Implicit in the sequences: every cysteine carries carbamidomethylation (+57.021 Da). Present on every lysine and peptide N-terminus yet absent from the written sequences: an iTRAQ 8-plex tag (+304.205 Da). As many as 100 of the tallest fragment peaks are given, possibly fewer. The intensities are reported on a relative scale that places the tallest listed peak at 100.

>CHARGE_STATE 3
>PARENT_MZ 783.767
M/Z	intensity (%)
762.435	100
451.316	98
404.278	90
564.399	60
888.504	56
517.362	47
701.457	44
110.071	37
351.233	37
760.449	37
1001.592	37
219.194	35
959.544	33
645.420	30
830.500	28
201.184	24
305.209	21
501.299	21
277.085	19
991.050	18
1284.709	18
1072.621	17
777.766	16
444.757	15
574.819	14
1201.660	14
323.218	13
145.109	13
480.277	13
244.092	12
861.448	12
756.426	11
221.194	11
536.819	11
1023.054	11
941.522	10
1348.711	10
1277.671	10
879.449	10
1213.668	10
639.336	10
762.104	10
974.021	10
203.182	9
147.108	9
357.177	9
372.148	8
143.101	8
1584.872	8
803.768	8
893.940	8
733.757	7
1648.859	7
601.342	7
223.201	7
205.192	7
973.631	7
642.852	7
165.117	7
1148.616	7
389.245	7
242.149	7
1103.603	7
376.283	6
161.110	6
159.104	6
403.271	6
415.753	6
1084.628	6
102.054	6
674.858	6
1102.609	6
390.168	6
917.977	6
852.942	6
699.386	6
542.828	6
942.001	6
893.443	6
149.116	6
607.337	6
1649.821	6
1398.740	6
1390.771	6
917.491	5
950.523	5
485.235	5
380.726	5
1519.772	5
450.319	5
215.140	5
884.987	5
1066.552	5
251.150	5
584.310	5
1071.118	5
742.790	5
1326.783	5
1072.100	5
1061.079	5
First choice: VIQDQIM(+15.99)ELEEHIK - 0.99
Formula: C89[13C]14H173N25[15N]2O32S
Theoretical neutral mass: 2348.2871 Da
Bonds covered: 13 of 13
Identified fragments:
- 102.054: E immonium
- 110.071: H immonium
- 242.149: int IQ
- 244.092: int QD
- 251.150: int HI
- 277.085: int M(+15.99)E
- 305.209: whole tag
- 351.233: y3 2+
- 357.177: int IQD
- 372.148: int QDQ
- 376.283: a1
- 390.168: int IM(+15.99)E
- 404.278: b1
- 415.753: y4 2+
- 451.316: y1
- 480.277: y5 2+
- 485.235: int IQDQ
- 517.362: b2
- 536.819: y6 2+
- 564.399: y2
- 601.342: y7 2+
- 642.852: y8-CH4SO 2+
- 645.420: b3
- 674.858: y8 2+
- 701.457: y3
- 760.449: b4
- 762.435: p-CH4SO 3+
- 777.766: p-H2O 3+
- 830.500: y4
- 852.942: y11 2+
- 888.504: b5
- 893.443: b12 2+
- 893.940: b12 2+ iso1
- 941.522: y5-H2O
- 959.544: y5
- 1001.592: b6
- 1072.621: y6
- 1084.628: b7-CH4SO
- 1148.616: b7
- 1201.660: y7
- 1213.668: b8-CH4SO
- 1277.671: b8
- 1284.709: y8-CH4SO
- 1348.711: y8
- 1390.771: b9
- 1519.772: b10
- 1648.859: b11

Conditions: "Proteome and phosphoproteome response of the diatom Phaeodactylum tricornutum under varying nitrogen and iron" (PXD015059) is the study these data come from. Organism(s): Phaeodactylum tricornutum. Sample details: material: cells. enzyme=trypsin. Acquisition was done on LTQ Orbitrap Velos.